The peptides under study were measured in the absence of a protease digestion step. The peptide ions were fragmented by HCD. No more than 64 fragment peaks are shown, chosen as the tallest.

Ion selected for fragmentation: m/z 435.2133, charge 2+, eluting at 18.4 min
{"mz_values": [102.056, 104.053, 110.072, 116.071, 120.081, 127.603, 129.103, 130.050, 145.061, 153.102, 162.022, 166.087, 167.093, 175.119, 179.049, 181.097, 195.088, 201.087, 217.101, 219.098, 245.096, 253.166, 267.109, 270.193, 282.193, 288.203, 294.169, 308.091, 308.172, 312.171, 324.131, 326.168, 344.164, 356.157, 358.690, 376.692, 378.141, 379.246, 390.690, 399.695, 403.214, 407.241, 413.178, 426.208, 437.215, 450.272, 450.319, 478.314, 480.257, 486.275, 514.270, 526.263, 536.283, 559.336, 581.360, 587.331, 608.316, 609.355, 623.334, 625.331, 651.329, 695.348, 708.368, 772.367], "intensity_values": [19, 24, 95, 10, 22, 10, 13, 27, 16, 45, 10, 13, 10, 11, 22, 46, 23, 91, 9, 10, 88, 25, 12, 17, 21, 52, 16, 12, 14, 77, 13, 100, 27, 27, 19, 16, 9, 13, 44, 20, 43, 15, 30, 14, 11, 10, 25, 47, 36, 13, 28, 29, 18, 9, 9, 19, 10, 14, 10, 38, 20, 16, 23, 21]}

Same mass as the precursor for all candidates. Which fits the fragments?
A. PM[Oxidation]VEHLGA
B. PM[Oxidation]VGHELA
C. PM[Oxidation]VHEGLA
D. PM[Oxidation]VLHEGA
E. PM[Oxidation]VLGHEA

E, which is PM[Oxidation]VLGHEA.

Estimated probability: 99%
Annotation: 102.056 (Imm-E), 104.053 (Imm-M), 110.072 (Imm-H), 167.093 (int GH-CO), 181.097 (b(2)-CH4SO), 195.088 (int GH), 201.087 (y(2)-H2O), 217.101 (a(2)), 219.098 (y(2)), 245.096 (b(2)), 267.109 (int HE), 308.172 (int LGH), 324.131 (int GHE), 326.168 (b(6)^2), 344.164 (b(3)), 356.157 (y(3)), 390.690 (b(7)^2), 403.214 (parent-CH4SO^2), 407.241 (int VLGH), 413.178 (y(4)), 426.208 (parent-H2O^2), 437.215 (int LGHE), 450.272 (b(5)-CH4SO), 486.275 (a(5)), 514.270 (b(5)), 526.263 (y(5)), 587.331 (b(6)-CH4SO), 623.334 (a(6)), 625.331 (y(6)), 651.329 (b(6)), 708.368 (y(7)-CH4SO), 772.367 (y(7))